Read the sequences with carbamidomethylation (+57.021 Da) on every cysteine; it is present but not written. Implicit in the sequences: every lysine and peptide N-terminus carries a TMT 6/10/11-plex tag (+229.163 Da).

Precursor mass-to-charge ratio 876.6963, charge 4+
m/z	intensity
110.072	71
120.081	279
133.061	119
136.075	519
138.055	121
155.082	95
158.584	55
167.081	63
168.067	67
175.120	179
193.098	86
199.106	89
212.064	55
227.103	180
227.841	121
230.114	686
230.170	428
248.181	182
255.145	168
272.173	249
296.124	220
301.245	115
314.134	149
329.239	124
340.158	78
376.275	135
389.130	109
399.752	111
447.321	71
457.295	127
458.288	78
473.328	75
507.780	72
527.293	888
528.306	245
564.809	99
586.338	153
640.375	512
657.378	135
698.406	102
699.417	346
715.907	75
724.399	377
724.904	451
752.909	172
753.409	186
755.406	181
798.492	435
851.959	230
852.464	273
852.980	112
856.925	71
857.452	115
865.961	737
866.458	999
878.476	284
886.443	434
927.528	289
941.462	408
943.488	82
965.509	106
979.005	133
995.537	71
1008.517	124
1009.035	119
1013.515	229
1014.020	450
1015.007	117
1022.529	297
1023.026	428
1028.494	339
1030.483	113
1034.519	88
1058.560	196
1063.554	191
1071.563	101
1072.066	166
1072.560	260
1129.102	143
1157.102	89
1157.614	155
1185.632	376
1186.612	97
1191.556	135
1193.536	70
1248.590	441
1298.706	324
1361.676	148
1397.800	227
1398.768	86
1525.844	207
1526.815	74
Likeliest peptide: VQAENDFGKGPEPESVIGYSGEDLPSAPR
Confidence: 0.98
Could also be: none found
Error: -1.7 ppm
Matched intensity: 61%
Observed mass: 3502.756 Da
Peak identities:
b12²⁺ 13C 866.458
y5 527.293
b12²⁺ 865.961
immonium Y 136.075
y6 640.375
b9²⁺ 13C 724.904
b15-NH3²⁺ 1014.020
y12 1248.590
b6 886.443
b15²⁺ 13C 1023.026
cleaved tag 230.170
y9 941.462
b9²⁺ 724.399
y10 1028.494
b15²⁺ 1022.529
immonium F 120.081
b16²⁺ 13C 1072.560
y2 272.173
b15-H2O²⁺ 1013.515
PES-H2O internal 296.124
b16-NH3²⁺ 1063.554
b5-H2O 753.409
y7 755.406
PE internal 227.103
y1 175.120
b10²⁺ 752.909
y2-NH3 255.145
b16²⁺ 1072.066
b18²⁺ 13C 1157.614
PES internal 314.134
y13 1361.676
b4 657.378
y11 1191.556
b14²⁺ 979.005
b2 457.295
b1 329.239
a1 301.245
b12-NH3²⁺ 857.452
SGED internal 389.130
GP internal 155.082
PE-CO internal 199.106
b18²⁺ 1157.102

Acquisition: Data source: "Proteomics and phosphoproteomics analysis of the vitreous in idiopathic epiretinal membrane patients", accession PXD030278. Material from Homo sapiens was analysed. Sample conditions: material: vitreous humor. Peptides were generated by digestion with trypsin. Fragment spectra were generated by HCD and measured on Orbitrap Exploris 480.